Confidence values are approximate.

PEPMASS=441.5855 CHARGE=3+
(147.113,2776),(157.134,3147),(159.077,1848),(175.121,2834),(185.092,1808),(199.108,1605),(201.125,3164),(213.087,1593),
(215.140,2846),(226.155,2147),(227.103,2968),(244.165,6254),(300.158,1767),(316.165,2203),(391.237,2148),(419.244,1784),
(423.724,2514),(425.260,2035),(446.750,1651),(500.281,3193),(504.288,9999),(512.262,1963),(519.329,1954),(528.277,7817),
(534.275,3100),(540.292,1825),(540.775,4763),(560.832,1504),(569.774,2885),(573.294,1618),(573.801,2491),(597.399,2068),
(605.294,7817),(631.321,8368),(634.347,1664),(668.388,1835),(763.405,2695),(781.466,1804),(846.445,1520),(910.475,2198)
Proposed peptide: TTIPELKDHLR 99%
Modified residues: none
Molecular formula: C58H99N17O18
Theoretical neutral mass: 1321.7354 Da
Error: -0.6 ppm
Matched intensity: 23%
Bond coverage: 7 of 10
Source protein: Fermitin family homolog 3 (Fermt3, Q8K1B8)
Taxon: Mus musculus
Observed mass: 1321.735 Da
Peptide ends: one end was not made by the enzyme
Peak identities:
mz,ion
175.121,y1
185.092,b2-18
391.237,y6^2
425.260,y3
446.750,y7-18^2
504.288,y8^2
540.292,y4
560.832,y9^2
668.388,y5
781.466,y6

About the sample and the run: Species of origin: Mus musculus. Proteins were proteolysed with trypsin. Instrument and fragmentation method: Orbitrap Exploris 480, HCD.